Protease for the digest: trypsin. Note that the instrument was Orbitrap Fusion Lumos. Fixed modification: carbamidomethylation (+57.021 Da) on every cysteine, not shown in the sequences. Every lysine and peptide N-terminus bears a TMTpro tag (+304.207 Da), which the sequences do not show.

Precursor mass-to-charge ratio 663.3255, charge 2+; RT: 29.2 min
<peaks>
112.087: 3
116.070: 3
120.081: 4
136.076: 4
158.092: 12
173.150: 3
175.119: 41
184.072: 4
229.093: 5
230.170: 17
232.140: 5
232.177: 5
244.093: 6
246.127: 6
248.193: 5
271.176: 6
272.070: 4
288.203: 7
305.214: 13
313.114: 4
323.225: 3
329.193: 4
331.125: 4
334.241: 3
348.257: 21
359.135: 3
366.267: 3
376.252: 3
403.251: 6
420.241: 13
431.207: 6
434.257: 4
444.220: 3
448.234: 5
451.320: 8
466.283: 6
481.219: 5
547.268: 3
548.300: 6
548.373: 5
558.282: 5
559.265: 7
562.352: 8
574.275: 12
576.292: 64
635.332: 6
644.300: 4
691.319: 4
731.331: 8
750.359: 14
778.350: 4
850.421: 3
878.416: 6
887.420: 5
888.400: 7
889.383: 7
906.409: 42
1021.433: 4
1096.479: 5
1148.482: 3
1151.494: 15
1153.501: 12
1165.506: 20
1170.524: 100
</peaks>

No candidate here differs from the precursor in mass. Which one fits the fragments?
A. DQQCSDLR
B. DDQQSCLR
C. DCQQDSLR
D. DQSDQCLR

Candidate D: DQSDQCLR.

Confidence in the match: 0.99
Fragment ions: imm. R-17 (112.087), y1-17 (158.092), y1 (175.119), internal-DQ (244.093), y2-17 (271.176), y2 (288.203), intact tag (305.214), internal-QSD-18 (313.114), internal-QSD (331.125), b1 (420.241), y3-17 (431.207), y3 (448.234), b2 (548.300), y4-18 (558.282), y4-17 (559.265), y4 (576.292), b3 (635.332), y5 (691.319), b4 (750.359), y6 (778.350), a5 (850.421), b5 (878.416), y7-18 (888.400), y7-17 (889.383), y7 (906.409)